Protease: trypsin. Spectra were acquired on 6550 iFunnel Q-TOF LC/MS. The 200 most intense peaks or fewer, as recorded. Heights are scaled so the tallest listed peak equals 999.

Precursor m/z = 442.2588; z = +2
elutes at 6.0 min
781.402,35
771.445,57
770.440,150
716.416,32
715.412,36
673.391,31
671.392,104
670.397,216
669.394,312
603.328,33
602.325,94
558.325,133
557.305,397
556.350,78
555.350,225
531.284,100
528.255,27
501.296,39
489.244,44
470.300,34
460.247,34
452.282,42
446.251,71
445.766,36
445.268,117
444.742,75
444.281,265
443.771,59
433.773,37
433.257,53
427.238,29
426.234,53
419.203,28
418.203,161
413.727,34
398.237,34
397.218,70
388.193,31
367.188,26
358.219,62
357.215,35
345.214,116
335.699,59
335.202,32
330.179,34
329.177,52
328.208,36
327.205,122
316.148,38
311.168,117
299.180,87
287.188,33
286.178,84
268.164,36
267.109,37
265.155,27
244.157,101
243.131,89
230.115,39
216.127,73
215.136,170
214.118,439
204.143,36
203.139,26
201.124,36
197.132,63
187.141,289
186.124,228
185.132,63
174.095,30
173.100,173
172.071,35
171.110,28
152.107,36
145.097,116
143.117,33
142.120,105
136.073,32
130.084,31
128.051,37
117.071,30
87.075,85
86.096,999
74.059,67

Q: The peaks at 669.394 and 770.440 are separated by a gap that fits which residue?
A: Peak-to-peak difference 101.046; matches threonine (T), residue mass 101.048.

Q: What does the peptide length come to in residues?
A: The peptide has 8 residues.

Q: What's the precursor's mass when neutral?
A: 882.503 Da, calculated as (m/z − 1.00728) × 2.

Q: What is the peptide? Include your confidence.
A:
#1 ITNPITPK (confidence 0.90)

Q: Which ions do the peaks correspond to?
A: 86.096 [imm(L/I)] | 669.394 [y6] | 555.350 [y5] | 670.397 [y6 iso1] | 770.440 [y7] | 327.205 [y3-H2O] | 311.168 [b3-H2O] | 345.214 [y3] | 556.350 [y5 iso1] | 74.059 [imm(T)] | 771.445 [y7 iso1] | 433.257 [precursor-H2O²⁺] | 426.234 [b4] | 328.208 [y3-H2O iso1] | 398.237 [a4] | 335.202 [y6²⁺] | 130.084 [y1-NH3] | 427.238 [b4 iso1]